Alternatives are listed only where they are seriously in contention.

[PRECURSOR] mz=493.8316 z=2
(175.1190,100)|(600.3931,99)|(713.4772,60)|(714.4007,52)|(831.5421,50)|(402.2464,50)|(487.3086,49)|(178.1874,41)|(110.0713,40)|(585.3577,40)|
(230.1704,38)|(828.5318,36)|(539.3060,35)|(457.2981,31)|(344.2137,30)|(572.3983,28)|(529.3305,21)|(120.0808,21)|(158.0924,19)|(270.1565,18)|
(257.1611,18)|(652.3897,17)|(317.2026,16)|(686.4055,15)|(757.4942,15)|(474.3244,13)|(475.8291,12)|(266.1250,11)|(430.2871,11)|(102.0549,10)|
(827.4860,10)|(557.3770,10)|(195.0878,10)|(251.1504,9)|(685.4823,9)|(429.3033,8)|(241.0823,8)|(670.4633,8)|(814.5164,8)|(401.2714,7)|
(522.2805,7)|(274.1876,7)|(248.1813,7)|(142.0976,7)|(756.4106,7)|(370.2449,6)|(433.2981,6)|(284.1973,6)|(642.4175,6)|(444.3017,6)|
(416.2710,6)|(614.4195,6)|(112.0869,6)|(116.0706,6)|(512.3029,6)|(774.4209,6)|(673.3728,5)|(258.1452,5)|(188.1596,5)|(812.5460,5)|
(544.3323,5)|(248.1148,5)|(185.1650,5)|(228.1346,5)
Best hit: (+229.16)-SLGLLVR, probability 0.50; (+229.16)-SLGILVR, probability 0.50
Leucine and isoleucine cannot be told apart here.
Interpreted peaks for the first candidate:
y1: 175.12
y2: 274.19
y5: 557.38
y6: 670.46
b1: 317.20
b2: 430.29
b3: 487.31
b4: 600.39
b5: 713.48
b6: 812.55
y1-NH3: 158.09
y2-NH3: 257.16
y3-NH3: 370.24
a4: 572.40
a5: 685.48
internal LGL: 284.20
immonium R-NH3: 112.09
whole tag: 230.17

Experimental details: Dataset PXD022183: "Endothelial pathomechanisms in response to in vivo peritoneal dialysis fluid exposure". Sample origin: Homo sapiens. Micro-dissected arteriolar rings lysed in urea/thiourea/CHAPS buffer, FASP tryptic digestion, TMT 10-plex labelling, pooled, high-pH reverse-phase offline fractionation, low-pH nano-LC-MS/MS with data-dependent top-15 HCD on Orbitrap. Digestion: trypsin. Data were collected with HCD fragmentation on Q Exactive.